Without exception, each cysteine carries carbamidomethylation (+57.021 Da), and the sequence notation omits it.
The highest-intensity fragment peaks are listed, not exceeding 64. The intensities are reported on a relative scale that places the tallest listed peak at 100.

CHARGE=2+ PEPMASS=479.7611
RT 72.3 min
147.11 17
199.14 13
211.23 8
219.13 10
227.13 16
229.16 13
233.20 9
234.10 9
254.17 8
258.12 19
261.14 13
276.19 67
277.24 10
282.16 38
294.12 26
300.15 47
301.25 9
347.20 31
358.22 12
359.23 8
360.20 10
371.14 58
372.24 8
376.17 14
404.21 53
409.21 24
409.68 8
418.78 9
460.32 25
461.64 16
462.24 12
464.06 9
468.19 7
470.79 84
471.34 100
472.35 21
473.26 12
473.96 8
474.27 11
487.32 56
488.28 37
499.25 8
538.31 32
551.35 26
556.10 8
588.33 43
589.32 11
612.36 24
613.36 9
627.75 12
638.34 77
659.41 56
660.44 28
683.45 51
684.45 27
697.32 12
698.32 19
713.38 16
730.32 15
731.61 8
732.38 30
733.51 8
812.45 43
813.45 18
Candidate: (fo)-LSAAQLAEK [probable]
Modified residues: formylation on the N-terminus
Chemical formula: C41H71N11O15
From protein: Uncharacterized protein (AB1Y20_000587, A0AB34K9H1)
Protein positions: 170-178
Peak identities: 147.11 [y1], 211.23 [b2-18], 229.16 [b2], 276.19 [y2], 282.16 [b3-18], 300.15 [b3], 347.20 [y3], 371.14 [b4], 372.24 [b4+i], 409.21 [y8(2+)], 460.32 [y4], 470.79 [prec-18(2+)], 499.25 [b5], 588.33 [y5], 589.32 [y5+i], 612.36 [b6], 613.36 [b6+i], 659.41 [y6], 660.44 [y6+i], 683.45 [b7], 684.45 [b7+i], 713.38 [y7-17], 730.32 [y7], 812.45 [b8], 813.45 [b8+i]

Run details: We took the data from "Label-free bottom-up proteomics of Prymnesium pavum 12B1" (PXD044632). Derived from Prymnesium parvum. Sample details: strain: 12B1; material: lyophilized cell pellet; extract: tryptic peptides (urea/SDS lysate). The protease here was trypsin. Which instrument and fragmentation? Orbitrap Fusion and CID. Fragment m/z values are accurate only to about 0.5.